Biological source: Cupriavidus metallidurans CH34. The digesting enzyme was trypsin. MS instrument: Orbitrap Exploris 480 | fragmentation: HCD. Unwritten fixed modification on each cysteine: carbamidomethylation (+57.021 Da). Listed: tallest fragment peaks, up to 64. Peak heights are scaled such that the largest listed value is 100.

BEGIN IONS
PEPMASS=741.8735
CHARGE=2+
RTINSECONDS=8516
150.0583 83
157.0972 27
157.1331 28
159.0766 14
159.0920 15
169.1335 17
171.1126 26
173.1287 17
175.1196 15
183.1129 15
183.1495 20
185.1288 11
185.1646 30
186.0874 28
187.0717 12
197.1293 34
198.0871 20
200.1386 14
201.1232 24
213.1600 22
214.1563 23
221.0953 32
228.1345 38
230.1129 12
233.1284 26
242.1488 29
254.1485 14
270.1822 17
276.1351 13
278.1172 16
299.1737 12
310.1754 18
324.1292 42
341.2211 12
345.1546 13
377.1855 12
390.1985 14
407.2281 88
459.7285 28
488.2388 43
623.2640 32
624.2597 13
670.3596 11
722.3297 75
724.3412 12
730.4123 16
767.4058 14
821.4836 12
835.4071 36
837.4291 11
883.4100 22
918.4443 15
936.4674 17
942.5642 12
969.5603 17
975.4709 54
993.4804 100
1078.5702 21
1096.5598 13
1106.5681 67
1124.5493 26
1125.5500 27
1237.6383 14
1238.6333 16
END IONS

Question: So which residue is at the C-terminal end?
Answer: M, that is, methionine.

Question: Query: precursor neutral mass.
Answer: 1481.732 Da, found by subtracting 1.00728 from the m/z and multiplying the difference by 2.

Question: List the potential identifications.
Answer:
1. DAHPMAVLTGLVGAM | secure

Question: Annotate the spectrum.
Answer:
| m/z | ion |
|---|---|
| 150.06 | y1 |
| 157.10 | VG internal |
| 159.08 | a2 |
| 171.11 | AV internal |
| 185.16 | VL-CO internal |
| 187.07 | b2 |
| 213.16 | VL internal |
| 221.10 | y2 |
| 228.13 | VGA internal |
| 270.18 | GLV internal |
| 278.12 | y3 |
| 324.13 | b3 |
| 341.22 | LVGA internal |
| 377.19 | y4 |
| 459.73 | b9-H2O 2+ |
| 488.24 | b10-H2O 2+ |
| 623.26 | b6 |
| 722.33 | b7 |
| 835.41 | b8 |
| 918.44 | b9-H2O |
| 936.47 | b9 |
| 975.47 | b10-H2O |
| 993.48 | b10 |
| 1078.57 | a11 |
| 1106.57 | b11 |

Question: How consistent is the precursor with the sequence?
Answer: The calculated value is m/z 741.8758, and the resulting error is -3.1 ppm.

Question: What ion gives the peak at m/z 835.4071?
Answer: The ion observed at m/z 835.4071 is b8. It represents the first 8 residues (DAHPMAVL), charge 1+.

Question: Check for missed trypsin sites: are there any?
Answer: The peptide contains none.

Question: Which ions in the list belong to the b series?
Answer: b2, b3, b6, b7, b8, b9, b10 and b11.